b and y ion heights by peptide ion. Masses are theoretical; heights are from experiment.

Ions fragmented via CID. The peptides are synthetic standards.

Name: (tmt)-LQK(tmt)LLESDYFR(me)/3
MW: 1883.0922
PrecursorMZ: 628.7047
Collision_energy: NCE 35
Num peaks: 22
189.1346 30 y1
343.2543 50 b1
414.7890 110 b3^2
415.6876 20 y6^2
471.3128 190 b2
472.2296 30 y7^2
499.2664 380 y3
527.8730 130 b5^2
528.7717 110 y8^2
592.3943 150 b6^2
614.2933 60 y4
635.9104 30 b7^2
693.4238 999 b8^2
701.3253 90 y5
707.4006 40 y9^2
771.4299 120 y10^2
774.9555 230 b9^2
828.5707 90 b3
830.3679 80 y6
848.4897 140 b10^2
943.4520 50 y7
1056.5360 20 y8

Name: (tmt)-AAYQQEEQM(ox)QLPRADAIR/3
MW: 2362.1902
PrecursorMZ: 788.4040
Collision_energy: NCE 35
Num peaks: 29
273.1557 10 y5^2
301.2073 50 b1
359.2401 470 y3
372.2444 60 b2
399.7327 30 y7^2
456.2747 30 y8^2
474.2671 20 y4
520.3040 20 y9^2
535.3077 70 b3
545.3042 30 y5
657.8510 160 y11^2
663.3663 140 b4
722.3723 130 y12^2
791.4249 30 b5
798.4581 10 y7
850.9229 40 y14^2
909.9539 20 b13^2
914.9521 30 y15^2
920.4675 150 b6
945.4725 20 b14^2
996.4838 50 y16^2
1002.9860 999 b15^2
1032.0023 100 y17^2
1038.5045 60 b16^2
1039.6007 90 y9
1049.5101 180 b7
1095.0465 300 b17^2
1177.5687 50 b8
1565.7467 20 b11

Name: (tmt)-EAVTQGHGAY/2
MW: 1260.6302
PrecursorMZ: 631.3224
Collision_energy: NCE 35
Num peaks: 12
359.2128 20 b1
430.2499 20 b2
447.1987 40 y4
476.7561 320 b7^2
504.2201 60 y5
505.2668 749 b8^2
529.3184 70 b3
540.7854 999 b9^2
733.3264 30 y7
758.4246 100 b5
815.4460 200 b6
952.5049 40 b7

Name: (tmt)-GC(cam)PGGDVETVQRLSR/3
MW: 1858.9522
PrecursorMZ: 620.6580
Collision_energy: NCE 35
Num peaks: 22
262.1510 20 y2
287.1917 20 b1
330.2010 20 y5^2
375.2350 40 y3
430.2591 250 y7^2
447.2223 160 b2
494.7803 20 y8^2
544.2751 999 b3
601.2966 60 b4
630.3387 10 y11^2
658.3180 40 b5
659.3947 40 y5
707.3759 140 y13^2
743.3695 50 b12^2
773.3450 679 b6
787.3912 40 y14^2
799.9116 50 b13^2
843.4276 300 b14^2
859.5108 20 y7
872.4134 50 b7
1001.4559 100 b8
1087.6218 10 y9

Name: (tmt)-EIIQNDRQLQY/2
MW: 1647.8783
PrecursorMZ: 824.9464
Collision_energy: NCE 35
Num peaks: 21
310.1397 20 y2
359.2128 320 b1
472.2969 330 b2
532.7596 10 y8^2
549.8089 170 b7^2
551.2824 30 y4
585.3809 330 b3
613.8382 190 b8^2
670.3802 230 b9^2
707.3835 809 y5
713.4395 230 b4
734.4095 999 b10^2
827.4824 30 b5
936.4534 160 y7
942.5094 789 b6
1064.5120 260 y8
1098.6105 60 b7
1177.5961 340 y9
1226.6691 30 b8
1290.6801 240 y10
1339.7532 90 b9

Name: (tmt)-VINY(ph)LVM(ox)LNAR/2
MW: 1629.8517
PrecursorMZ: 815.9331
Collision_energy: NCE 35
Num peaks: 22
246.1561 120 y2
329.2386 939 b1
360.1990 350 y3
442.3227 629 b2
473.2831 629 y4
538.2539 20 y8^2
556.3656 689 b3
595.2754 20 y9^2
620.3185 330 y5
651.8174 80 y10^2
719.3868 270 y6
799.3953 400 b4
832.4709 150 y7
912.4793 440 b5
1011.5477 999 b6
1075.5006 120 y8
1158.5831 480 b7
1189.5436 579 y9
1271.6672 220 b8
1302.6276 819 y10
1385.7101 160 b9
1456.7473 180 b10

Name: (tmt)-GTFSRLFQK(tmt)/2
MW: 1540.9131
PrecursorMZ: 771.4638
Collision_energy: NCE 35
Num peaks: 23
287.1917 143 b1
376.2757 956 y1
388.2393 228 b2
389.7241 29 b5^2
446.2661 14 b6^2
460.7976 100 y5^2
504.3343 457 y2
519.8004 43 b7^2
535.3077 157 b3
577.8478 157 y7^2
583.8296 357 b8^2
622.3398 171 b4
628.3716 200 y8^2
651.4027 585 y3
764.4868 999 y4
778.4409 185 b5
891.5250 228 b6
920.5879 128 y5
1007.6199 171 y6
1038.5934 371 b7
1154.6884 257 y7
1166.6520 799 b8
1255.7361 143 y8

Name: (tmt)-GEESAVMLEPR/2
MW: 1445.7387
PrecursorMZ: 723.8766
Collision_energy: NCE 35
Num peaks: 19
272.1717 579 y2
287.1917 20 b1
401.2143 30 y3
416.2343 90 b2
514.2984 30 y4
545.2769 130 b3
632.3089 50 b4
645.3389 90 y5
703.3460 150 b5
744.4073 40 y6
802.4144 270 b6
815.4444 40 y7
902.4764 170 y8
933.4549 190 b7
1031.5190 90 y9
1046.5389 160 b8
1160.5616 20 y10
1175.5815 999 b9
1272.6343 30 b10